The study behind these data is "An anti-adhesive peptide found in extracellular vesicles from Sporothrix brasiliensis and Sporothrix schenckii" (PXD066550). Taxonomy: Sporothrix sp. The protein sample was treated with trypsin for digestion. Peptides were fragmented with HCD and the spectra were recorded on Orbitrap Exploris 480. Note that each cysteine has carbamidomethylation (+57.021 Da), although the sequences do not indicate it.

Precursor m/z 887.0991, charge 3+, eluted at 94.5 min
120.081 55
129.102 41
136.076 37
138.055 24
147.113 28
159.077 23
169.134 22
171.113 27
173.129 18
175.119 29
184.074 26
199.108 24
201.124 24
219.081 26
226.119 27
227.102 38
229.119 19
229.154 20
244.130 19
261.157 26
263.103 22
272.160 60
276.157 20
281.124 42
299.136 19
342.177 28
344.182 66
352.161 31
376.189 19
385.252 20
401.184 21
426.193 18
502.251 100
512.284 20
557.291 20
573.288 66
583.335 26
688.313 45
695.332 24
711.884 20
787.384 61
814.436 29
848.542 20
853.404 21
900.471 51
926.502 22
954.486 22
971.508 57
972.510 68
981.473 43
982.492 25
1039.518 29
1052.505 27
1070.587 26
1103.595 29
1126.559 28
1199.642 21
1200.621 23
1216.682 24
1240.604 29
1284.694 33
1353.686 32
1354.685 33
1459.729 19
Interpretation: [+43.0058]-GPTANVDAVIGHDGFLAGASAGYDVNK
Certainty: tentative, 40%
Observed mass: 2658.275 Da
Assigned peaks: 120.081 is immonium F, 981.473 is y(10), 281.124 is b(3)-18, 129.102 is y(1)-18, 136.076 is immonium Y, 352.161 is b(4)-18, 147.113 is y(1), 1052.505 is y(11), 261.157 is y(2), 695.332 is y(6), 853.404 is y(8), 244.130 is y(2)-17, 299.136 is b(3)